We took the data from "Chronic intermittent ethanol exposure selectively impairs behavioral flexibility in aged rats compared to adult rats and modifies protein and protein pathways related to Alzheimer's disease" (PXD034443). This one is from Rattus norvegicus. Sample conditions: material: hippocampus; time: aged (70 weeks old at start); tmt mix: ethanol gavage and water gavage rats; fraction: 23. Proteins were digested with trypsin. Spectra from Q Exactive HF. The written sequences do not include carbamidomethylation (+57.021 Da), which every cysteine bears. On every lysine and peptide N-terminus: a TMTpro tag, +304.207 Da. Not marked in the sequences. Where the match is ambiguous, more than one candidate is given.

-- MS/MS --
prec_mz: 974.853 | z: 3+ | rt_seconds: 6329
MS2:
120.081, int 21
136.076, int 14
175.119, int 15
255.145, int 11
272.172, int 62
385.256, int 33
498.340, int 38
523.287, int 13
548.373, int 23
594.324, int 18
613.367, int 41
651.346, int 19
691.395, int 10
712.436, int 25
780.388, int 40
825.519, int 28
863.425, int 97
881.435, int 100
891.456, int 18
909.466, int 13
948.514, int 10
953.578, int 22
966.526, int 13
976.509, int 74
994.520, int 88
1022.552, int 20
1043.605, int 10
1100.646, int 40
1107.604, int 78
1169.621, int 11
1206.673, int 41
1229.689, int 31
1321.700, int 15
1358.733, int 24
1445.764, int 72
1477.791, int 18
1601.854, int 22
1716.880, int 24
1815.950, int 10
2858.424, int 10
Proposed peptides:
1. AM[+15.9949]AGETILVDGVSEEFQLVDLLPR - 0.99
Theoretical neutral mass: 2921.5381 Da
Share of listed intensity explained: 90%
Backbone bonds with an ion: 21 of 23
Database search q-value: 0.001
Species: Rattus norvegicus
Cleavage: one end was not made by the enzyme
Residues the ladder does not order: A1-M2, G11-V12
Fragment annotation:
m/z 120.081: Imm-F
m/z 175.119: y1
m/z 255.145: y2-NH3
m/z 272.172: y2
m/z 385.256: y3
m/z 498.340: y4
m/z 523.287: b2
m/z 594.324: b3
m/z 613.367: y5
m/z 651.346: b4
m/z 712.436: y6
m/z 780.388: b5
m/z 825.519: y7
m/z 863.425: b6-H2O
m/z 881.435: b6
m/z 953.578: y8
m/z 966.526: a7
m/z 976.509: b7-H2O
m/z 994.520: b7
m/z 1043.605: b8-CH4SO
m/z 1100.646: y9
m/z 1107.604: b8
m/z 1206.673: b9
m/z 1229.689: y10
m/z 1321.700: b10
m/z 1358.733: y11
m/z 1445.764: y12
m/z 1477.791: b12
m/z 1601.854: y14
m/z 1716.880: y15
m/z 1815.950: y16